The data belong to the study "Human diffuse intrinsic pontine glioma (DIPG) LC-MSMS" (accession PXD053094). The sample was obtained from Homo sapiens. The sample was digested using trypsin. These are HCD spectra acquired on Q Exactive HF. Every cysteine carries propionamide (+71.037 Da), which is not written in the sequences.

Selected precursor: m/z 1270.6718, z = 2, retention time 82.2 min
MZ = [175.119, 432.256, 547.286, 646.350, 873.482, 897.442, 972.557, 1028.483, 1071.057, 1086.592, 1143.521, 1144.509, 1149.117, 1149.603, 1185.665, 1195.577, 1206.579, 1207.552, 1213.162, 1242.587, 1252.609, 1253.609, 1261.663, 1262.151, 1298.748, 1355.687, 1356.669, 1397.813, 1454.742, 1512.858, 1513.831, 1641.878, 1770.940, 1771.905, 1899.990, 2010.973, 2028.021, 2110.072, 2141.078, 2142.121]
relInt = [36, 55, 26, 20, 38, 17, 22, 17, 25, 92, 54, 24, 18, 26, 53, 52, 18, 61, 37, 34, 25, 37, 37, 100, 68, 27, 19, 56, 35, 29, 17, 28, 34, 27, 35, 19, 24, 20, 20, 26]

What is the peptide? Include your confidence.
DKGVLQEEEDVLVNVNLVDKER (high)

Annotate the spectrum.
y1 175.119 | y3 432.256 | y4 547.286 | y5 646.350 | y7 873.482 | y8 972.557 | y9 1086.592 | y10 1185.665 | y11 1298.748 | y12 1397.813 | y13 1512.858 | y14 1641.878 | y15 1770.940 | y16 1899.990 | y17 2028.021 | y18 2141.078 | y18^2 1071.057 | y20^2 1149.117 | y21^2 1213.162 | b9 1028.483 | b10 1143.521 | b11 1242.587 | b12 1355.687 | b13 1454.742 | y17-NH3 2010.973 | precursor-H2O^2 1261.663 | precursor-NH3^2 1262.151